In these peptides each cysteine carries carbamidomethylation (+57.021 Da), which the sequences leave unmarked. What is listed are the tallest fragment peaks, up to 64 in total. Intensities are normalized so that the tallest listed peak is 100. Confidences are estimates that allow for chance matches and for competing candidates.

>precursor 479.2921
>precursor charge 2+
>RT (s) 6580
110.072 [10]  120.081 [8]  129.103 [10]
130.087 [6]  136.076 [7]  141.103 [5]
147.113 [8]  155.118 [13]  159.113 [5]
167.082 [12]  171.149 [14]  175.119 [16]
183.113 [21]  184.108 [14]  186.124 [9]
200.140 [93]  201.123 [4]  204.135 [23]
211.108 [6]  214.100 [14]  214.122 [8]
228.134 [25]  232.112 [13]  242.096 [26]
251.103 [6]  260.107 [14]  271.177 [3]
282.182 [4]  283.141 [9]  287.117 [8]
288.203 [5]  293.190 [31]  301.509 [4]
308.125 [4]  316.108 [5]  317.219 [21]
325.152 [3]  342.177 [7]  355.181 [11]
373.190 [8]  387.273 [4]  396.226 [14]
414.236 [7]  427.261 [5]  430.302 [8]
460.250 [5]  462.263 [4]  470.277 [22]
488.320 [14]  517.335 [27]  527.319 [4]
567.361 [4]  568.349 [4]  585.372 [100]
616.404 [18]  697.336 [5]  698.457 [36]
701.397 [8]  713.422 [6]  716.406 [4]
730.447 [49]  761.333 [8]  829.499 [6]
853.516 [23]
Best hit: NLNVSLLGK - near certain
Elemental formula: C42H76N12O13 | Theoretical neutral mass: 956.5655 Da | Mass error: +4.3 ppm | Intensity explained: 36% | Bond coverage: 7 of 8 | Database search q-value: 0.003 | Protein: Nucleotide binding protein 1 (NUBP1, A0A8V0ZH90) | Protein's organism: Gallus gallus | Stretches of unproven order: N1-L2
Fragment annotation: y1+ at 147.113, y2+ at 204.135, y3+ at 317.219, y4+ at 430.302, y5+ at 517.335, y6+ at 616.404, y7+ at 730.447, b2+ at 228.134, b3+ at 342.177, y1-H2O+ at 129.103, y1-NH3+ at 130.087, y2-H2O+ at 186.124, y7-NH3+ at 713.422, b2-NH3+ at 211.108, b3-NH3+ at 325.152, a2+ at 200.140, int LNVS at 414.236

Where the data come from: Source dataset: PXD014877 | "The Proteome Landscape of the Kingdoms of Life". Conditions of this sample: organism: Gallus gallus; fraction: high-pH fraction 7. Peptides were generated by digestion with trypsin. The measurements used Q Exactive as the mass spectrometer and HCD for fragmentation.